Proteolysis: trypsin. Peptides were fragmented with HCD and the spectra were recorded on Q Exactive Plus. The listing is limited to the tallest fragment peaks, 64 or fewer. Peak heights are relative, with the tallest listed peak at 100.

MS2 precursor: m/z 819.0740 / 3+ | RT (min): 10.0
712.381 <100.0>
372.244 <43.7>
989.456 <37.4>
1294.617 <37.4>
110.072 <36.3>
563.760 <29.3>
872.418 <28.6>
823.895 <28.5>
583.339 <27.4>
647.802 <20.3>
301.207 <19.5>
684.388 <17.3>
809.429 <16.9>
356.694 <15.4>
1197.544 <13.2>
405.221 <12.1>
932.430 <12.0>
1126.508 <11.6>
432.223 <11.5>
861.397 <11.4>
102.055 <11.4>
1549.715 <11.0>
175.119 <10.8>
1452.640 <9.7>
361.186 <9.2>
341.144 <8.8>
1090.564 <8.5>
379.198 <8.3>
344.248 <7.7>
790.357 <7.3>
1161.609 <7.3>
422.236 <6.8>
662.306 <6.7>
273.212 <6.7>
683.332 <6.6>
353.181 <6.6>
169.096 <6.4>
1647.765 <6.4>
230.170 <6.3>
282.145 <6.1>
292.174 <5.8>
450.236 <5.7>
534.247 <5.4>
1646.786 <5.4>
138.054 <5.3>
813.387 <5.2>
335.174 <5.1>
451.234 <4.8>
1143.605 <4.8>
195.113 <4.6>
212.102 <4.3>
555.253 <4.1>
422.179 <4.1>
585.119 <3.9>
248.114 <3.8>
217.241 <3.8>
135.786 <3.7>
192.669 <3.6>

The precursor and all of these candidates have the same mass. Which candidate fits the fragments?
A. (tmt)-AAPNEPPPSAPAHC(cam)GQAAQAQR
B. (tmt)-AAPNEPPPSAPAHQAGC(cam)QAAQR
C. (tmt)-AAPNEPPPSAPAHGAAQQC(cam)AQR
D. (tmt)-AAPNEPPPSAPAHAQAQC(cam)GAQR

(C)
Matches (b and y ions) = 19 for A, 21 for B, 24 for C and 20 for D.

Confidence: 0.99
Ions assigned:
y1+ 175.119
y4+ 534.247
y5+ 662.306
y6+ 790.357
y7+ 861.397
y8+ 932.430
y9+ 989.456
y10+ 1126.508
y10++ 563.760
y11+ 1197.544
y12+ 1294.617
y12++ 647.802
y13++ 683.332
y15+ 1549.715
y16+ 1646.786
y16++ 823.895
y17++ 872.418
b1+ 301.207
b2+ 372.244
b4+ 583.339
b5+ 712.381
b6+ 809.429
b9+ 1090.564
b10+ 1161.609
y10-NH3++ 555.253
b10-H2O+ 1143.605
a1+ 273.212
a2+ 344.248
a5+ 684.388
parent-NH3+++ 813.387
internal AP 169.096
internal PP 195.113
internal PN 212.102
internal PPS 282.145
internal PNE 341.144
internal PPSA 353.181
internal PPPS 379.198
internal PPPSA 450.236
immonium E 102.055
immonium H 110.072
intact tag 230.170